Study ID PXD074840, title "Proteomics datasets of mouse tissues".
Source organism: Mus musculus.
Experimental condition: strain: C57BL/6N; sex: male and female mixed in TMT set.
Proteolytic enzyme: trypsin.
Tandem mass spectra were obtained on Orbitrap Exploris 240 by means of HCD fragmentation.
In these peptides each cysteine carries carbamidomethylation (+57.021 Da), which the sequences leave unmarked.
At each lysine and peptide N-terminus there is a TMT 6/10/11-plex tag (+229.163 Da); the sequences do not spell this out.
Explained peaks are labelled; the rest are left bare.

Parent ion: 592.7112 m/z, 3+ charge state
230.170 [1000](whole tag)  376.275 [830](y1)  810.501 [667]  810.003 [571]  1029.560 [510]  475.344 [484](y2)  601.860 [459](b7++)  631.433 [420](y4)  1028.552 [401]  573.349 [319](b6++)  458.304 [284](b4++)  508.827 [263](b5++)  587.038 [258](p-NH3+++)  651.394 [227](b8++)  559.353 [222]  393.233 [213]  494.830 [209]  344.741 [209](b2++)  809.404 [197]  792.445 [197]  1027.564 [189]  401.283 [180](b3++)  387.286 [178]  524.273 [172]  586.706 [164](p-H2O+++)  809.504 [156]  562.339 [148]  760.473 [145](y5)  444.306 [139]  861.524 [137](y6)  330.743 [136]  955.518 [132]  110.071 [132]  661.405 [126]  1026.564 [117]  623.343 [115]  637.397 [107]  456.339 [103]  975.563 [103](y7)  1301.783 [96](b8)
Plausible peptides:
- KTLNTEGVVK (confidence 99%)
Elemental formula: C71[13C]12H145N16[15N]3O22; Explained intensity: 52%; From protein: Coagulation factor XIII A chain (F13a1, Q8BH61); Protein positions: 505-514